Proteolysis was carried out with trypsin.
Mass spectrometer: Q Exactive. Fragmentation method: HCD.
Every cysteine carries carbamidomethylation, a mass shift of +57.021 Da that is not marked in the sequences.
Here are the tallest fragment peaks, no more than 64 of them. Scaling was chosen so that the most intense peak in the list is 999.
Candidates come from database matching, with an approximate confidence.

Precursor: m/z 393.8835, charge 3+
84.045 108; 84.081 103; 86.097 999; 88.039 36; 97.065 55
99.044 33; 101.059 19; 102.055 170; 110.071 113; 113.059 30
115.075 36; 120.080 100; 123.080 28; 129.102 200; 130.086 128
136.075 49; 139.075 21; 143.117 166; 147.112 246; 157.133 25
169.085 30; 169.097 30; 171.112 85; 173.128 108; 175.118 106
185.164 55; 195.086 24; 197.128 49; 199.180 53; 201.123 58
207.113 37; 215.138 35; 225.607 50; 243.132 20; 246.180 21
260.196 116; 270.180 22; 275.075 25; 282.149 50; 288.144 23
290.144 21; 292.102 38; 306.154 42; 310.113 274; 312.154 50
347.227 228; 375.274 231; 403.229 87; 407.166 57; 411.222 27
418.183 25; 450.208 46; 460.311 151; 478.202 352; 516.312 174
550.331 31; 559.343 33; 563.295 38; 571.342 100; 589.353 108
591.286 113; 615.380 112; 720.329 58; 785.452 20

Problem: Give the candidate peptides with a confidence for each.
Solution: DGHPAIEISLK (0.99)

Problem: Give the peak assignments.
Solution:
imm. L/I: 86.097
b5: 478.202
b3: 310.113
y1: 147.112
y3: 347.227
y1-H2O: 129.102
imm. E: 102.055
y4: 460.311
y1-NH3: 130.086
y2: 260.196
imm. H: 110.071
b6: 591.286
y5: 589.353
internal-IS-CO: 173.128
imm. E-H2O: 84.045
imm. K-NH3: 84.081
y5-H2O: 571.342
b7: 720.329
internal-IS: 201.123
b4: 407.166
a5: 450.208
internal-HPA: 306.154
b3-H2O: 292.102
a6: 563.295
a1: 88.039
internal-IE-CO: 215.138
internal-PA: 169.097
internal-PAIE: 411.222
internal-GH: 195.086
internal-IE: 243.132

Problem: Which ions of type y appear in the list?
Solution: y1, y2, y3, y4 and y5.

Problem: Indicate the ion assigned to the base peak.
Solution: The peak at m/z 86.097 is assigned to imm. L/I, which represents the immonium ion of leucine or isoleucine.

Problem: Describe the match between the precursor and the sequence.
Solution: From the calculated m/z, 393.8838, an error of -0.7 ppm follows.